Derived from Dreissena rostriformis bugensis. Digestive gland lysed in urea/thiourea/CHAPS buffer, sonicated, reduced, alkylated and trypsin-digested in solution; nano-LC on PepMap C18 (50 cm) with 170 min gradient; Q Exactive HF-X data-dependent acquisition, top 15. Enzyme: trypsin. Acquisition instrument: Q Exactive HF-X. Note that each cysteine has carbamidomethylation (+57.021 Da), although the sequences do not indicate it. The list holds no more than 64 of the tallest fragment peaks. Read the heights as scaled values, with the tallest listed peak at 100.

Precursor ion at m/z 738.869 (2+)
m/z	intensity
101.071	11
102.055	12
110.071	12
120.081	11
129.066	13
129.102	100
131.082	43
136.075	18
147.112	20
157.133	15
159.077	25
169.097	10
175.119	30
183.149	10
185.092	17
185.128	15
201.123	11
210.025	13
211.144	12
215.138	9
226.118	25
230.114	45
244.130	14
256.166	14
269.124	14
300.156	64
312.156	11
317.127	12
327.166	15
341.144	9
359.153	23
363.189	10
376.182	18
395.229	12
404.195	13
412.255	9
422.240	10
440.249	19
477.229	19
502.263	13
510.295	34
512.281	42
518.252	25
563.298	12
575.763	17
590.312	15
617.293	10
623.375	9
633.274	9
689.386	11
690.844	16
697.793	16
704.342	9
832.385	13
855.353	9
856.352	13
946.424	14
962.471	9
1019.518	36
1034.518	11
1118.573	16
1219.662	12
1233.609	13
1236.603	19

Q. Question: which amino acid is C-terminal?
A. Lysine [K].

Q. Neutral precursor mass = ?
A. 1475.723 Da. Working: subtract the proton mass 1.00728 from the m/z, then multiply by 2.

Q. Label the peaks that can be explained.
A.
y1 +K	147.112
y4 +GGD	376.182
y5 +T	477.229
y6 +L	590.312
y7 +V	689.386
y10 +GCI	1019.518
y11 +V	1118.573
y12 +D	1233.609
b2 +DK	244.130
b3 +D	359.153
y1-H2O	129.102
b2-H2O	226.118
b3-H2O	341.144

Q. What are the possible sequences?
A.
  DKDVGCIVLTGGDK (99%)

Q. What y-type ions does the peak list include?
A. y1, y4, y5, y6, y7, y10, y11 and y12.

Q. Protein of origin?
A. Enoyl-CoA hydratase, mitochondrial (DPMN_190724, A0A9D4B6D9, Dreissena polymorpha), residues 51 to 64.